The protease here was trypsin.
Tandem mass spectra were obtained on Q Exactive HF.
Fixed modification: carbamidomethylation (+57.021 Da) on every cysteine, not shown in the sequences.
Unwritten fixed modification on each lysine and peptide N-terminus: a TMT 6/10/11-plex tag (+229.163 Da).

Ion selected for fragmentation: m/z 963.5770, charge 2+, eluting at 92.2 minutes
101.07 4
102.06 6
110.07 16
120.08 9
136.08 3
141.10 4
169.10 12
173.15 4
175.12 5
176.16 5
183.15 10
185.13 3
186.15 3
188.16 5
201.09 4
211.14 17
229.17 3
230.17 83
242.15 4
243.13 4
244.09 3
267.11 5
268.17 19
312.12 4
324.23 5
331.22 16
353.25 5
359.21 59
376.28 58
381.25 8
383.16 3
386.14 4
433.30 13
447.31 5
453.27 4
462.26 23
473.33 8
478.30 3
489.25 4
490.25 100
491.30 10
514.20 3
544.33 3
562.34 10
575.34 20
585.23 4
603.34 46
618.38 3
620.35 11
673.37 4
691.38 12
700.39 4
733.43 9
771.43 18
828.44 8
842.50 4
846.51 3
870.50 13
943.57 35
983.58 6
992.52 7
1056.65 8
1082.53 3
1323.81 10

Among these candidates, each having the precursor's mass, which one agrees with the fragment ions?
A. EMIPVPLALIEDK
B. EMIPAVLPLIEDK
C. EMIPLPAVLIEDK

Candidate B.

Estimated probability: 99%
Ion assignments:
ion	m/z
y1	376.28
y2	491.30
y3	620.35
y4	733.43
y5	846.51
y6	943.57
y7	1056.65
y10	1323.81
b1	359.21
b2	490.25
b3	603.34
b4	700.39
b5	771.43
b6	870.50
b7	983.58
a1	331.22
a2	462.26
a3	575.34
a6	842.50
PA-CO internal	141.10
PA internal	169.10
IP-CO internal	183.15
IP internal	211.14
IE internal	243.13
PAV internal	268.17
LPL internal	324.23
IPAV internal	381.25
PLIE internal	453.27
PAVLP internal	478.30
E immonium	102.06
cleaved tag	230.17